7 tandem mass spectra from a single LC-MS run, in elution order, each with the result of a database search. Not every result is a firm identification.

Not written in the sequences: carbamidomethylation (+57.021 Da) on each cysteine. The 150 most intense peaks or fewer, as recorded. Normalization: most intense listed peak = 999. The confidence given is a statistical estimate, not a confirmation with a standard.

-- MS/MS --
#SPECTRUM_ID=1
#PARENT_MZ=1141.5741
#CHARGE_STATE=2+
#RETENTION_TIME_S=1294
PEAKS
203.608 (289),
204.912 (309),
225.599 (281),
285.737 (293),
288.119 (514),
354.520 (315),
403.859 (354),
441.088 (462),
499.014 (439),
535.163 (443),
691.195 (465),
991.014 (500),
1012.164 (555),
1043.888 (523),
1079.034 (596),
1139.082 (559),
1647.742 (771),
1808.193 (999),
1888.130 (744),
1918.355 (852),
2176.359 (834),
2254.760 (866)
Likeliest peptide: TADIGGTATTTEFTEAIINKLD 0.60
Fragment assignments: 288.119 -> b3

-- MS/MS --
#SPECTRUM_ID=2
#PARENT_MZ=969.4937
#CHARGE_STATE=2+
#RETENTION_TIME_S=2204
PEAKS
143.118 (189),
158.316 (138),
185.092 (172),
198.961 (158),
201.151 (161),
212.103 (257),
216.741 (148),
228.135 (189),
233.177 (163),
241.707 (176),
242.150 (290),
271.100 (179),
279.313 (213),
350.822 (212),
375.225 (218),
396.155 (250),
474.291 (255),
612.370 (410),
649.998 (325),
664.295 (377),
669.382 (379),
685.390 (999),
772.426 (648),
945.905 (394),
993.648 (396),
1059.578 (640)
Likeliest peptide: VQTGTTQYSTVSPNVEVK 0.90
Modified residues: none; Bond coverage: 6 of 17
Fragment assignments: 375.225 -> y3; 474.291 -> y4; 685.390 -> y6; 772.426 -> y7; 1059.578 -> y10; 228.135 -> b2

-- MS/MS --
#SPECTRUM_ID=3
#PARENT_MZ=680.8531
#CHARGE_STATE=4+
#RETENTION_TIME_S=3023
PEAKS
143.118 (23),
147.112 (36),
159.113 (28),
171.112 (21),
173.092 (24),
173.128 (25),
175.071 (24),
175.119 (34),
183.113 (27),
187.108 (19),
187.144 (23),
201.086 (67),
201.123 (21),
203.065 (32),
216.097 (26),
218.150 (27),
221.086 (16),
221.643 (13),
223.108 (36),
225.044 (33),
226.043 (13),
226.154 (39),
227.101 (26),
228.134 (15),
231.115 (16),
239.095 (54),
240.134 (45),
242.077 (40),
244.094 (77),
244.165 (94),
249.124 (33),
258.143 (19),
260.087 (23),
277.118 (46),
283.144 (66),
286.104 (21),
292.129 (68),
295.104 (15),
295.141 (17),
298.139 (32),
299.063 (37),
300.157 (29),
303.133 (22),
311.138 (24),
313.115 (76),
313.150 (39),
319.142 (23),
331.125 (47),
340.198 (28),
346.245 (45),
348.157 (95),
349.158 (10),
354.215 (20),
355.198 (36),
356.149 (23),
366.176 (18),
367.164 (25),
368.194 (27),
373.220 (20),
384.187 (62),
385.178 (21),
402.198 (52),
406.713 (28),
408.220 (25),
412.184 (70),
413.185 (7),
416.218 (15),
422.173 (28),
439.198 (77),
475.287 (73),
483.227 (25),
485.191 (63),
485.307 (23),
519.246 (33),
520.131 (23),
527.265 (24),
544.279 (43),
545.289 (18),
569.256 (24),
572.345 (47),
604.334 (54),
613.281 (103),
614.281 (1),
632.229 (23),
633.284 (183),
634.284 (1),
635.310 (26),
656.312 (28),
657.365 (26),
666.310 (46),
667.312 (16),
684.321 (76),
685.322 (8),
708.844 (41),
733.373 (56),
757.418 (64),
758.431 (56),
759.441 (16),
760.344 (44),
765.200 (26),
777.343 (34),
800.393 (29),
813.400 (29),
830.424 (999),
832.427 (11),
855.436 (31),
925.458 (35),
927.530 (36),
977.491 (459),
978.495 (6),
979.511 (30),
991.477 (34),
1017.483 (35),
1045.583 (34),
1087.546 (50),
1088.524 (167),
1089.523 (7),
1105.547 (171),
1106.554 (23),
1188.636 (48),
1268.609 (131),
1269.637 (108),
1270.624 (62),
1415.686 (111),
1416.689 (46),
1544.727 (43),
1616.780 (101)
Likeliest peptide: SSESKNPLFESTPKNFGIGQSIQPK 0.90
Modified residues: none; Bond coverage: 10 of 24
Fragment assignments: 147.112 -> y1; 244.165 -> y2; 485.307 -> y4; 572.345 -> y5; 757.418 -> y7; 927.530 -> y9; 1188.636 -> y11; 175.071 -> b2; 519.246 -> b5; 633.284 -> b6; 226.154 -> y2-18; 354.215 -> y3-18; 355.198 -> y3-17; 286.104 -> b3-18; 634.284 -> b6 isotope

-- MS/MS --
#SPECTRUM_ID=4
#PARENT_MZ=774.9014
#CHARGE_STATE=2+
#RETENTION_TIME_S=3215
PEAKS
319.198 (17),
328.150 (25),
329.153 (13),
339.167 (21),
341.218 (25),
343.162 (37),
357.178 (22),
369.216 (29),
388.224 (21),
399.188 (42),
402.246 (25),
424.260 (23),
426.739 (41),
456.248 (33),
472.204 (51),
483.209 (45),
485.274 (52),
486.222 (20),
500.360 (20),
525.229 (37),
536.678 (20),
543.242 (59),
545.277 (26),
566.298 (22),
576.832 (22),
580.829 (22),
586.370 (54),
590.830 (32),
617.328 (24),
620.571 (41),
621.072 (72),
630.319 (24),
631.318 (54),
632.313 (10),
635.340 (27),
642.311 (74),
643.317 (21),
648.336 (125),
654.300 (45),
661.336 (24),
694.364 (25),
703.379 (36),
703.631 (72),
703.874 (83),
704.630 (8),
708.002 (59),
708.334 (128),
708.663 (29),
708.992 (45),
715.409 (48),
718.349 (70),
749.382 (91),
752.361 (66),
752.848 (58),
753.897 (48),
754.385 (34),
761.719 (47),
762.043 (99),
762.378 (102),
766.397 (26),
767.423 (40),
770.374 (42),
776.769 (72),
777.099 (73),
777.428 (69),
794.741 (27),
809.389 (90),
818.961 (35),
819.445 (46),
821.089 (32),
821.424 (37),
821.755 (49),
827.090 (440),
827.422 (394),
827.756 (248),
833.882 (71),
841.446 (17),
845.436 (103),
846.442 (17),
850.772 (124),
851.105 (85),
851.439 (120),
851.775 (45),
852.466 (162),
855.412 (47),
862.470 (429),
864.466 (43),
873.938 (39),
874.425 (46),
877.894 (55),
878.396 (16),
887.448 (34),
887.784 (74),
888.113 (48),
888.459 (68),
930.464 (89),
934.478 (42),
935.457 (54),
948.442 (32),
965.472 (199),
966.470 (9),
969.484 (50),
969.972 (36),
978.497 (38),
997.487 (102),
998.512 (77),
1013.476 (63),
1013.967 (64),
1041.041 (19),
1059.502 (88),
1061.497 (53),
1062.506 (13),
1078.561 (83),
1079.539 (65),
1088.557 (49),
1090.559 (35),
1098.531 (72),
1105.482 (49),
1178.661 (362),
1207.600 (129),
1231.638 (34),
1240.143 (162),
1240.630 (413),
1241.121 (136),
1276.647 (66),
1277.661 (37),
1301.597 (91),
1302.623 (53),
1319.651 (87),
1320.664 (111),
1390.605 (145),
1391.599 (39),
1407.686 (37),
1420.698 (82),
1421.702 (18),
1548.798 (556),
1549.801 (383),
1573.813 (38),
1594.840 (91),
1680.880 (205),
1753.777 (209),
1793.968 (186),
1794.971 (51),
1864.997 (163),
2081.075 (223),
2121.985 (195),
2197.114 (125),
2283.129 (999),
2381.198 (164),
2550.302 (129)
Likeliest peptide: KTFIEYLGYDTAK 0.90
Modified residues: none; Bond coverage: 6 of 12
Fragment assignments: 319.198 -> y3; 654.300 -> y6; 930.464 -> y8; 1059.502 -> y9; 1319.651 -> y11; 1420.698 -> y12; 749.382 -> y7-18; 1302.623 -> y11-17; 1098.531 -> b9-17; 766.397 -> parent-17^2; 1548.798 -> parent; 1320.664 -> y11 isotope; 1421.702 -> y12 isotope; 1549.801 -> parent isotope
Likely also present: SIPSALSYIGADEYHGSQAEAR/3 at m/z 774.70, with 456.248 -> b5; 718.349 -> y7; 855.412 -> y8; 1390.605 -> y13; 1753.777 -> y16; 2121.985 -> y20

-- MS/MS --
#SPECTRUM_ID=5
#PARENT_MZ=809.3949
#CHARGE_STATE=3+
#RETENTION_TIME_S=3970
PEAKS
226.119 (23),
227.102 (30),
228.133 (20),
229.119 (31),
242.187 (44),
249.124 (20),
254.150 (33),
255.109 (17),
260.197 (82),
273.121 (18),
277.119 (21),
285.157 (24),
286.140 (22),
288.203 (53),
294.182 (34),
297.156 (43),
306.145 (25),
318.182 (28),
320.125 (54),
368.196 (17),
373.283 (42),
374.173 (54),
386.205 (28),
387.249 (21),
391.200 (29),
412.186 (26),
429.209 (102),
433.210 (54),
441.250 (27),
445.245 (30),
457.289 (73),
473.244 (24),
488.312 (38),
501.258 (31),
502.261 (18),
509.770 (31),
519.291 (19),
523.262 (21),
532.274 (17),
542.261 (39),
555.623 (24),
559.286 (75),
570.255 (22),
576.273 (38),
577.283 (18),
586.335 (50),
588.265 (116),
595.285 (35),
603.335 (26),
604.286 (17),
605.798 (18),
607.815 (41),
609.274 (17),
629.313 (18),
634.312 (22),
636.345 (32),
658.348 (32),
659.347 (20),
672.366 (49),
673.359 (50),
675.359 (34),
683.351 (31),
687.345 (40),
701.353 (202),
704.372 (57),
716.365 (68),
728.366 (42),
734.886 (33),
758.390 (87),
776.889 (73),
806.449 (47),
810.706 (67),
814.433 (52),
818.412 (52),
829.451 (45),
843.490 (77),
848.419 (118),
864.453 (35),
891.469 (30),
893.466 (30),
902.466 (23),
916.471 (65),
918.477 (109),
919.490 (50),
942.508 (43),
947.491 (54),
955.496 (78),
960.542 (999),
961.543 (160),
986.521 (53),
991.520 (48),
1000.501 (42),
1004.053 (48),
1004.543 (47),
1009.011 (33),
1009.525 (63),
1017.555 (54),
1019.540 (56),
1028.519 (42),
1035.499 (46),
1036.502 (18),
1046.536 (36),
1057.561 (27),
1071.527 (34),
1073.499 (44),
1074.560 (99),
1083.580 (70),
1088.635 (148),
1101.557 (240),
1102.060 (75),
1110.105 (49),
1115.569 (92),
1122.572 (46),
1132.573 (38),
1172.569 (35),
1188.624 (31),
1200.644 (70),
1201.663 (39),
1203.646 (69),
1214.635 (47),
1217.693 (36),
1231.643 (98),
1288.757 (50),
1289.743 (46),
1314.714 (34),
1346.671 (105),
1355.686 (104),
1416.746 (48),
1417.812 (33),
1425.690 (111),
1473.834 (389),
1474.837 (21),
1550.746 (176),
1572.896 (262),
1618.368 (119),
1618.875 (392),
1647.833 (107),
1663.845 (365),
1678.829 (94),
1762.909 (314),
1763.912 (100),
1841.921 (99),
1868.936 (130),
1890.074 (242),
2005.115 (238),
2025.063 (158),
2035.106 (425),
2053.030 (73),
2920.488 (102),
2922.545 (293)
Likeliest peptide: GVEADLYYTGELSHHEALFFK 0.90
Modified residues: none; Bond coverage: 10 of 20
Fragment assignments: 294.182 -> y2; 441.250 -> y3; 891.469 -> y7; 1028.519 -> y8; 1115.569 -> y9; 758.390 -> y13^2; 1678.829 -> y14; 1841.921 -> y15; 1035.499 -> y17^2; 286.140 -> b3
Likely also present: NAKDFKDKANVDGFLVGGASLKPEFVDIIK/4 at m/z 809.69, with 260.197 -> y2; 373.283 -> y3; 429.209 -> b4; 488.312 -> y4; 704.372 -> b6; 960.542 -> y8; 1088.635 -> y9; 1132.573 -> b10; 1231.643 -> b11; 1288.757 -> y11; 1346.671 -> b12; 1473.834 -> y14; 1572.896 -> y15; 1663.845 -> b15; 1762.909 -> b16; 1890.074 -> y18; 2005.115 -> y19

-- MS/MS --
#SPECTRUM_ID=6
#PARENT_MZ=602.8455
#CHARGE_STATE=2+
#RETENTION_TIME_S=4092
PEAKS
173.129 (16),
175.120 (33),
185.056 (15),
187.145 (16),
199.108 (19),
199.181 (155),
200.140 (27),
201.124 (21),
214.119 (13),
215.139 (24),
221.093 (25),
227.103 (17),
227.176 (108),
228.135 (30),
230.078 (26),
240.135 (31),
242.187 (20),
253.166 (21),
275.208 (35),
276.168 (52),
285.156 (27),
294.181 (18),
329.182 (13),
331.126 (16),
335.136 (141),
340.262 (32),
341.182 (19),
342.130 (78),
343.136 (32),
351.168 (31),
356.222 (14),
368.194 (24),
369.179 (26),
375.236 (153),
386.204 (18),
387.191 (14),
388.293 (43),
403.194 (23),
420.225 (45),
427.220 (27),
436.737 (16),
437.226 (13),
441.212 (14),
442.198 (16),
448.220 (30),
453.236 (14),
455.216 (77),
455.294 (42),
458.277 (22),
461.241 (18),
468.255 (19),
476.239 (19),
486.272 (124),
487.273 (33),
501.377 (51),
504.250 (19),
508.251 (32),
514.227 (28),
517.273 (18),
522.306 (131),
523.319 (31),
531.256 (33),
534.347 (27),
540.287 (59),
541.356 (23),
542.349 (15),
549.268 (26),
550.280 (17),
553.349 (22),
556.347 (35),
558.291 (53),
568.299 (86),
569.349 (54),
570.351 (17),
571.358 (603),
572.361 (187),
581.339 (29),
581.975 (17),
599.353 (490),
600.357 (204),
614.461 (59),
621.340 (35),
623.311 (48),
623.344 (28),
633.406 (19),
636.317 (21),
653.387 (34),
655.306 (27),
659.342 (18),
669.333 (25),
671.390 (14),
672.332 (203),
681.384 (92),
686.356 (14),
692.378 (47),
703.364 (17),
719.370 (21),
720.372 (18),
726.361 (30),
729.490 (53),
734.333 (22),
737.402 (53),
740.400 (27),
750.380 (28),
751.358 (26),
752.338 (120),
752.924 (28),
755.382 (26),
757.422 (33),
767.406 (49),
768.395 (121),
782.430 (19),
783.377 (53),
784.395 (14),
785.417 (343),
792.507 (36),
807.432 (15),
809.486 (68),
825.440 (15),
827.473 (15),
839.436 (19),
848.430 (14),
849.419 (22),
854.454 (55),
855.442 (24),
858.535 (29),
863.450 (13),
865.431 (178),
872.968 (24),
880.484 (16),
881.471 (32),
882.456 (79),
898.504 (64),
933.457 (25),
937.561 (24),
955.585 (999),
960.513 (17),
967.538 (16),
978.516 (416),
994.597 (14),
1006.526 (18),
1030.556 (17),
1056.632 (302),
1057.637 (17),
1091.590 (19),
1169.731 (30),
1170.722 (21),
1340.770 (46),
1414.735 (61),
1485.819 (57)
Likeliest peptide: LILLEFAEEK 0.90
Modified residues: none; Bond coverage: 6 of 9
Fragment assignments: 476.239 -> y4; 623.311 -> y5; 752.338 -> y6; 865.431 -> y7; 978.516 -> y8; 1091.590 -> y9; 227.176 -> b2; 340.262 -> b3; 387.191 -> y3-18; 734.333 -> y6-18; 960.513 -> y8-18; 199.181 -> a2

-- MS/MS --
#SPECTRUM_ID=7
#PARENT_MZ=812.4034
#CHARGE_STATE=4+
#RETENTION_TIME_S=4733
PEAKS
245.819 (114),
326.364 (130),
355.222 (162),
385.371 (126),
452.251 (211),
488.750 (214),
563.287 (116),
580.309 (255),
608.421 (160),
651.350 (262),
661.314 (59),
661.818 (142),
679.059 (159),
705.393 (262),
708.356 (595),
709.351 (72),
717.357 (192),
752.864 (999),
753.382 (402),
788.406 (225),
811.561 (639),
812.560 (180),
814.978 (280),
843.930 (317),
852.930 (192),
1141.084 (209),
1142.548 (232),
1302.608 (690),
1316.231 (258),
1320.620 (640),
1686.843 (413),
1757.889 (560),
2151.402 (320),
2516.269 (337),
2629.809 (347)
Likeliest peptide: SPSHLHPMAQFSIAVTALESESQFAQAYAK 0.90
Modified residues: none; Bond coverage: 8 of 29
Fragment assignments: 452.251 -> y4; 580.309 -> y5; 651.350 -> y6; 1142.548 -> y10; 1320.620 -> b12; 717.357 -> b13^2; 752.864 -> b14^2; 852.930 -> b16^2; 563.287 -> y5-17; 1302.608 -> b12-18; 708.356 -> b13-18^2; 1686.843 -> b16-18; 843.930 -> b16-18^2; 1757.889 -> b17-18

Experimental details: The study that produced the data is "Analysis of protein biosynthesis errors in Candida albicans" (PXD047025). Origin (species): Candida albicans. The study develops mass spectrometry and bioinformatics pipelines to detect low-level amino acid misincorporation across the Candida albicans proteome. It compares a wild-type strain with an engineered strain that misincorporates leucine at high levels at CUG codons. Each lysate was split into 8 gel fractions, and the fractions were reinjected using exclusion lists. Sample conditions: strain: T0; genotype: wild type; material: cells; medium: YPD; time: exponential phase (OD 1.0-1.5). Proteolysis was carried out with trypsin. Spectra from Q Exactive.